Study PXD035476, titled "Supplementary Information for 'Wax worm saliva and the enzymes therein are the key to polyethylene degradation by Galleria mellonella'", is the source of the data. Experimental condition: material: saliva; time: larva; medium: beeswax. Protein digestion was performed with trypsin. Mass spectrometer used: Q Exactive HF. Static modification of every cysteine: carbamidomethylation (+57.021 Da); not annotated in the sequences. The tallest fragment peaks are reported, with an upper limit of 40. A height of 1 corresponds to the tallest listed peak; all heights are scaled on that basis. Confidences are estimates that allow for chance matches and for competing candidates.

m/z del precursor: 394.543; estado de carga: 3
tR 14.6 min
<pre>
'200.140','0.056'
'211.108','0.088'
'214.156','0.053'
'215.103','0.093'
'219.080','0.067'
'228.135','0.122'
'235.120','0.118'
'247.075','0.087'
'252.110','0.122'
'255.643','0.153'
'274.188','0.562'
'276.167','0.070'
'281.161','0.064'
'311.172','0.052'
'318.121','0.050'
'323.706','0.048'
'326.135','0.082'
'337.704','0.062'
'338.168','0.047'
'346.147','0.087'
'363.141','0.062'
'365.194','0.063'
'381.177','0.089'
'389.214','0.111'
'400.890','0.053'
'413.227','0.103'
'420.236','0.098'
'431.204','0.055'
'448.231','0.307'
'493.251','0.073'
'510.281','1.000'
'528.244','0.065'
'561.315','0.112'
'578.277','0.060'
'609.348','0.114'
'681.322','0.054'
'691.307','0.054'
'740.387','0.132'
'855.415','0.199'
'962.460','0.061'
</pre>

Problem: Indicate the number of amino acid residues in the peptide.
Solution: 10 residues.

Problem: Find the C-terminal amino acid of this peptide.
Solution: R, arginine.

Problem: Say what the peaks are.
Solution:
276.167  y2
413.227  y3
510.281  y4
255.643  y4++
609.348  y5
740.387  y6
855.415  y7
228.135  b2
493.251  y4-NH3
211.108  b2-NH3
200.140  a2
215.103  internal-VD
219.080  internal-DM-CO
235.120  internal-PH
247.075  internal-DM
346.147  internal-VDM

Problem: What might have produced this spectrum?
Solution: VQVDMVPHTR
Chance of being right: 0.99
Next best: n/a

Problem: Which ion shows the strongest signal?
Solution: m/z 510.281 is identified as y4, representing the last 4 residues (PHTR), charge 1+.

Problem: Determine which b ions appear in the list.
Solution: b2.

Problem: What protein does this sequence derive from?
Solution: Phenoloxidase-activating factor 2-like (LOC113517143, A0A6J1WQ96), residues 292 to 301.